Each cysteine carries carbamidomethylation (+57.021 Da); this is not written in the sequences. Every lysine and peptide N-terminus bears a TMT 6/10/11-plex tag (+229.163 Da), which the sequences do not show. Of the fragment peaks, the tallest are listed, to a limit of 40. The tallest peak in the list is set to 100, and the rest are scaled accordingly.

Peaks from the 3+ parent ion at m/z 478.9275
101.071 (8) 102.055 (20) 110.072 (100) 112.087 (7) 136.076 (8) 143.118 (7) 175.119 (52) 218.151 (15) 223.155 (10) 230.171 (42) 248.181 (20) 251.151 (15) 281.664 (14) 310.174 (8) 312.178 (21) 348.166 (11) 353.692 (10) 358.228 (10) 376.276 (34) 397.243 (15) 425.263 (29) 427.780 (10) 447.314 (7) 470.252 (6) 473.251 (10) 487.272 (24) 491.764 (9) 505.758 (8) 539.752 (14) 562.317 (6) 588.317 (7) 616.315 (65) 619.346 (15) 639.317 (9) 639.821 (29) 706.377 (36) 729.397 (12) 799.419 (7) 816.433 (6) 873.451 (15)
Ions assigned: 101.07 is Imm-Q; 102.06 is Imm-E; 110.07 is Imm-H; 112.09 is Imm-R-NH3; 175.12 is y1; 223.16 is internal HL-CO; 230.17 is tag ion; 251.15 is internal HL; 281.66 is y4^2; 310.17 is y5^2; 312.18 is y2; 353.69 is y6^2; 358.23 is b1; 425.26 is y3; 470.25 is b2-NH3; 473.25 is parent-NH3^3; 487.27 is b2; 505.76 is b7^2; 562.32 is y4; 588.32 is a3; 616.32 is b3; 619.35 is y5; 706.38 is y6; 729.40 is b4; 816.43 is b5; 873.45 is b6
Peptide: QEEISGHLHR
Confidence: 0.99
Alternative assignments: none
Chemical formula: C58[13C]4H100N19[15N]O19
Error: +2.0 ppm
Matched intensity: 74%
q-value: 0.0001
Protein: Methylenetetrahydrofolate reductase (Mthfr, A6IU41)
Residues: 175-184
Species: Rattus norvegicus
Order taken from the database: none

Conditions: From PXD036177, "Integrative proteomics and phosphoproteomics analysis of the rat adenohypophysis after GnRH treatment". The sample was sourced from Rattus norvegicus. Conditions of this sample: material: adenohypophysis; multiplexed conditions: negative control and GnRH (gonadorelin) treated. enzyme=trypsin. The mass spectrometer used was Q Exactive HF, with HCD as the fragmentation method.